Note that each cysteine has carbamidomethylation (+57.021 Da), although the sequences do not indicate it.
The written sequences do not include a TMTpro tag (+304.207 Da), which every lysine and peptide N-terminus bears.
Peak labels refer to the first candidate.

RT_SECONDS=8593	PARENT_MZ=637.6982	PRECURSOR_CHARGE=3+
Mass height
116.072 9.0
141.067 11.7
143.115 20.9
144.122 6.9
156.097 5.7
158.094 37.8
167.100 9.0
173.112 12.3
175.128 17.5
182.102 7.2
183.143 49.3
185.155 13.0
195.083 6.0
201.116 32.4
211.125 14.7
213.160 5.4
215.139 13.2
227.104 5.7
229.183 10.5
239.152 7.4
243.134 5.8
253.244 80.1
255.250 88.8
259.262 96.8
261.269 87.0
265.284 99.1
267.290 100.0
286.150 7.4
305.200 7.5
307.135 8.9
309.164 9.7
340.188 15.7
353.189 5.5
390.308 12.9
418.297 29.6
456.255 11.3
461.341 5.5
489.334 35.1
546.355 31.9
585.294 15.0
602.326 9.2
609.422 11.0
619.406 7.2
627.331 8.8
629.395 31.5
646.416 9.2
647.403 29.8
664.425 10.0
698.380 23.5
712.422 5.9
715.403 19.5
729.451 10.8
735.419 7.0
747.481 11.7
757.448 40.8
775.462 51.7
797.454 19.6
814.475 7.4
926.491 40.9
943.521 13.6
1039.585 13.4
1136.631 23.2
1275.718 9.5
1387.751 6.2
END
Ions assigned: no ion series assigned
Potential peptides: none found
Observed mass: 1910.073 Da

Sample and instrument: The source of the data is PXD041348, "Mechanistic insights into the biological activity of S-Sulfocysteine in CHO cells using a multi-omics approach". The analysed material came from Cricetulus griseus. Cell pellets lysed in RIPA, reduced/alkylated, on-bead trypsin digestion (KingFisher), TMTpro 16plex labeling, mixed, high-pH reversed-phase fractionation; nanoLC on Aurora C18 column with timsTOF Pro in DDA-PASEF positive mode. Sample details: run type: fraction series; strain: CHO-K1 GS; material: cells; extract: tryptic peptides, high pH reversed-phase fraction; fraction: fraction 3. Peptides were generated by digestion with trypsin. Tandem mass spectra were obtained on timsTOF Pro.